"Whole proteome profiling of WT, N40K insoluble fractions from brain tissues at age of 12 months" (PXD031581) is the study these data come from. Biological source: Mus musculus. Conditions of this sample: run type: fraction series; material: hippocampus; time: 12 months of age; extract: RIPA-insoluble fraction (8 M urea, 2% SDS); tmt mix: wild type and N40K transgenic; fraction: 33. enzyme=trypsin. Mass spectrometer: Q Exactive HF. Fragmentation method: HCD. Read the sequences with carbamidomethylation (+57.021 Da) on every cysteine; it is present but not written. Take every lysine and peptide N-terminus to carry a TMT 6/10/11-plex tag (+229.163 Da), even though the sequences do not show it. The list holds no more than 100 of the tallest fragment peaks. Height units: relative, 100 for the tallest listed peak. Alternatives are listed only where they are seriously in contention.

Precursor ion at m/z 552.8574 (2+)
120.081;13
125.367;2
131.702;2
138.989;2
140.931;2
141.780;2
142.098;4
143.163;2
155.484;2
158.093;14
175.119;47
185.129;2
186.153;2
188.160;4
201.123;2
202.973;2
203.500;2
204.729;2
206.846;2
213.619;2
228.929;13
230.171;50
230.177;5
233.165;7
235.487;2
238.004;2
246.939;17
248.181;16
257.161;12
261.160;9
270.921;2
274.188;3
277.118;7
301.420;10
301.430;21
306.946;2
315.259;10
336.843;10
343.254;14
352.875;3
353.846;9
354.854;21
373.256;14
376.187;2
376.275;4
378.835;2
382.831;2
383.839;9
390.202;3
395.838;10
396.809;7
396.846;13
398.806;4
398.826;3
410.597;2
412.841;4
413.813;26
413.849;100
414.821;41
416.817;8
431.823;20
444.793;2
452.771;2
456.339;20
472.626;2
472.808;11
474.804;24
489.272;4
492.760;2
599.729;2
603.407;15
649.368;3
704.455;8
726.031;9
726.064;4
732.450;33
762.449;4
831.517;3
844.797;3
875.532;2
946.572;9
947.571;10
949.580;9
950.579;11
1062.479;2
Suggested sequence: ILFEVVR - 0.55; or LIFEVVR - 0.35
What each peak is for the leading candidate:
imm(F): 120.081
y1-NH3: 158.093
y1: 175.119
cleaved tag: 230.171
y2-NH3: 257.161
y2: 274.188
a1: 315.259
b1: 343.254
y3: 373.256
internal-FEV: 376.187
internal-LFE: 390.202
b2: 456.339
internal-LFEV: 489.272
b3: 603.407
y5: 649.368
a4: 704.455
b4: 732.450
y6: 762.449
b5: 831.517